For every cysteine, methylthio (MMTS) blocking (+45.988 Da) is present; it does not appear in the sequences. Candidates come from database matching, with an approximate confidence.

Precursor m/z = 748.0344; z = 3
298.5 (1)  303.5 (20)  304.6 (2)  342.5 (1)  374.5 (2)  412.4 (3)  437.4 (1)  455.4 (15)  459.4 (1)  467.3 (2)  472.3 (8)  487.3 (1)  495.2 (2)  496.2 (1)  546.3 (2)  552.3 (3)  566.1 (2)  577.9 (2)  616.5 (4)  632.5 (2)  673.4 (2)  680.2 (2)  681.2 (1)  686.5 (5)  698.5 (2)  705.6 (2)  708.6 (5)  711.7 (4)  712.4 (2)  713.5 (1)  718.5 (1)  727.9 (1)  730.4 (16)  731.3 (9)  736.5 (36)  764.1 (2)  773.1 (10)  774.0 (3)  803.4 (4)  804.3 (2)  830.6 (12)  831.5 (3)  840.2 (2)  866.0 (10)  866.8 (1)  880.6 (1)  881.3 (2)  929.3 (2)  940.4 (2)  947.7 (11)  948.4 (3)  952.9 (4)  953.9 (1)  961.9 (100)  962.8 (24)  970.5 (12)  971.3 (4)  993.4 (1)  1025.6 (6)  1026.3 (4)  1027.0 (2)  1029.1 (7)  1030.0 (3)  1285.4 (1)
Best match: QGYYADEAIKYHGTVQDKR (confidence 99%)
Modified residues: none; Chemical formula: C99H148N28O32; Precursor mass error: -0.0 ppm; Matched intensity: 53%; Bond coverage: 11 of 18; Protein match: Myosin tail domain-containing protein (BEMITA_LOCUS10627, A0A9P0ADE7); Organism: Bemisia tabaci; Observed mass: 2241.081 Da
Peak annotations:
303.5 → y2
552.3 → y9²⁺
616.5 → y10²⁺
686.5 → y17³⁺
708.6 → y12²⁺
764.1 → y13-H2O²⁺
773.1 → y13²⁺
803.4 → y7
804.3 → y7 M+1
830.6 → y14²⁺
866.0 → y15²⁺
940.4 → y8
947.7 → y16²⁺
961.9 → b17-H2O²⁺ or b17-NH3²⁺
970.5 → b17²⁺
1025.6 → b18-H2O²⁺
1029.1 → y17²⁺

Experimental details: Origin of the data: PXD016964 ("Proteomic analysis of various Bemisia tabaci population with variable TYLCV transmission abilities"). Organism: Bemisia tabaci. The sample: material: whole adult insects; medium: cotton seedlings. The protein sample was treated with trypsin for digestion. These spectra were measured on LTQ Orbitrap Velos. Fragments were measured at unit resolution, so match them within 0.5 m/z.